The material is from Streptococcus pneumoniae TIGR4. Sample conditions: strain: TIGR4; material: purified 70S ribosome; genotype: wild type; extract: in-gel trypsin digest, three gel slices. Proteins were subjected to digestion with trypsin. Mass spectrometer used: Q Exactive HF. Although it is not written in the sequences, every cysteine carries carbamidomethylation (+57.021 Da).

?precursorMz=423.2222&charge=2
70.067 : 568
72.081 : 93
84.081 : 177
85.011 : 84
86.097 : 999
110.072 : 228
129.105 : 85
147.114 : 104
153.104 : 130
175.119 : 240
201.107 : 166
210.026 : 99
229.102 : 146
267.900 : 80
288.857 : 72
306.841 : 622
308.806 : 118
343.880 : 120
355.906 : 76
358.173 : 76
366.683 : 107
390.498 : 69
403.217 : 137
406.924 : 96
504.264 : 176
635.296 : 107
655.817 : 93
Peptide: IPMTPMR
ID confidence: secure, 98%
Formula: C36H64N10O9S2
Mass error: -0.1 ppm
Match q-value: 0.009
Protein match: Acetoin dehydrogenase complex, E2 component, dihydrolipoamide acetyltransferase (SP_1162, A0A0H2UQ85)
Position in protein: 121-127
Taxon: Streptococcus pneumoniae
Measured neutral mass: 844.430 Da
Marked peaks:
86.097 imm L/I
70.067 imm P
175.119 y1
504.264 y4
201.107 int PM-CO
229.102 int PM
403.217 y3
366.683 y6++
635.296 y5
358.173 y6-NH3++